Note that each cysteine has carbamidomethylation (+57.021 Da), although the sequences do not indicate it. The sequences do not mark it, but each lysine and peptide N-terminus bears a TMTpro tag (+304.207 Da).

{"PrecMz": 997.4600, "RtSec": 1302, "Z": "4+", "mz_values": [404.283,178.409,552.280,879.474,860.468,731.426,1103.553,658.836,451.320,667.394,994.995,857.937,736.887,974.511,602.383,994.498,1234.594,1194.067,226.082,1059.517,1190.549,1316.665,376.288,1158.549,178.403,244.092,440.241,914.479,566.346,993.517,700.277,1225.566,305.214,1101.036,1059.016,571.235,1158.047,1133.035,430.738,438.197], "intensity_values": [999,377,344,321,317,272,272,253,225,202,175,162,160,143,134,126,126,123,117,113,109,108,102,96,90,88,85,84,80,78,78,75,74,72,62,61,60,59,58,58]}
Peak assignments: {"y1": 451.320, "y2": 566.346, "y3": 667.394, "y5": 879.474, "y5^2": 440.241, "y6": 993.517, "y9": 1316.665, "y9^2": 658.836, "y10^2": 736.887, "y12^2": 857.937, "y13^2": 914.479, "y14^2": 994.498, "y15^2": 1059.016, "y18^2": 1225.566, "b1": 404.283, "b3": 602.383, "b4": 731.426, "b5": 860.468, "b6": 974.511, "b7": 1103.553, "b8": 1234.594, "a1": 376.288, "int EN-H2O": 226.082, "int EN": 244.092, "int PPEN": 438.197, "int PTEEN": 571.235, "int PTEENE": 700.277, "tag ion": 305.214, "y14^2 13C": 994.995, "y15^2 13C": 1059.517}
Top hit: VPTEENEMSSEADM[+15.9949]ECLNQRPPENPDTDK - confident, 98%
Precursor mass error: -0.1 ppm; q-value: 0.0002; Source protein: Heat shock protein 105 kDa (HSPH1, Q92598); Measured neutral mass: 3985.811 Da

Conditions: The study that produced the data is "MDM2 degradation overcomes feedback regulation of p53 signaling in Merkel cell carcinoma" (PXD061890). Biological source: Homo sapiens. Digestion of the proteins employed trypsin. These are HCD spectra acquired on Orbitrap Fusion Lumos.